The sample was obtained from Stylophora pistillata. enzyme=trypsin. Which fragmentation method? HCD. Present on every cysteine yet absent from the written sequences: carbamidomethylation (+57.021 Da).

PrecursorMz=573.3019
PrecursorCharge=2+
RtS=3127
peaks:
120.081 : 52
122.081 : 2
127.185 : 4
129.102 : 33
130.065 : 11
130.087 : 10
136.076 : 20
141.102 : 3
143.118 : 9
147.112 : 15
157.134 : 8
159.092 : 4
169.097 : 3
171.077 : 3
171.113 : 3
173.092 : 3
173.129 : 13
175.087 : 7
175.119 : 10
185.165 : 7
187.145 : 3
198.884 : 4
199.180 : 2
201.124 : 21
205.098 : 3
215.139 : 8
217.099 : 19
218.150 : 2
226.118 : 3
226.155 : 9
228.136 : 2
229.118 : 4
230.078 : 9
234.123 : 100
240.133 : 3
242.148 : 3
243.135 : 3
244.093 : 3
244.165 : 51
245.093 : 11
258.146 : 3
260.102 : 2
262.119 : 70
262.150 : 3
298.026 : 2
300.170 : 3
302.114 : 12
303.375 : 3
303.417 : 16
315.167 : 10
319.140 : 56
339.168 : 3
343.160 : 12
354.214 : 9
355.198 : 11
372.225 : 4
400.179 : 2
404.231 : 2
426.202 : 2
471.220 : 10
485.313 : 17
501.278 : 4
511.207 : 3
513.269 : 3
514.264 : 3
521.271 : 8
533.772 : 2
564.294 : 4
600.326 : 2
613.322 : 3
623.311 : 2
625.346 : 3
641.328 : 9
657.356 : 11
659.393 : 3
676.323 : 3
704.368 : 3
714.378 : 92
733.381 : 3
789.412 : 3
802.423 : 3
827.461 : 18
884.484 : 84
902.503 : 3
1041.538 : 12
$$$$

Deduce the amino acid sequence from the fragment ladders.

The precursor sits at m/z 573.3019 with charge 2+, so the neutral mass is 1144.589 Da.

y series, reading in from the C-terminus, initial value water plus a proton (19.018):
y1 147.112: +128.094 = K
y2 244.165: +97.053 = P
y3 372.225: +128.060 = Q
y4 485.313: +113.088 = L/I
y6 657.356: +172.043 = a gap consistent with D + G
y7 714.378: +57.022 = G
y8 827.461: +113.083 = L/I
y9 884.484: +57.023 = G
From the final y ion to the whole peptide (MH+): 261.11 = a gap consistent with F + N

b-ion series, N-terminus onward, starting at 1.007 (a proton):
b2 262.119: +261.112 = a gap consistent with F + N
b3 319.140: +57.021 = G

These steps get as far as (261.112 Da)GLG(172.043 Da)LQPK, leaving the gaps open. L stands for leucine or isoleucine, which have the same mass.

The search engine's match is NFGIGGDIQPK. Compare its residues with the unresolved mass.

261.112 = NF (calculated 261.111)
172.043 = GD (calculated 172.048)
The peptide's calculated mass is 1144.588 Da.

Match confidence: near certain
Ions assigned:
F immonium 120.081
y1-H2O 129.102
y1-NH3 130.087
internal GI-CO 143.118
y1 147.112
internal GI 171.113
internal DI-CO 201.124
internal FG 205.098
internal QP 226.118
y2-H2O 226.155
internal GIG 228.136
internal DI 229.118
internal GGD 230.078
a2 234.123
internal IQ 242.148
y2 244.165
b2-NH3 245.093
b2 262.119
b3-NH3 302.114
b3 319.140
internal IGGD 343.160
y3-H2O 354.214
y3-NH3 355.198
y3 372.225
y4 485.313
parent-H2O^2 564.294
y6 657.356
y7 714.378
y8 827.461
y9 884.484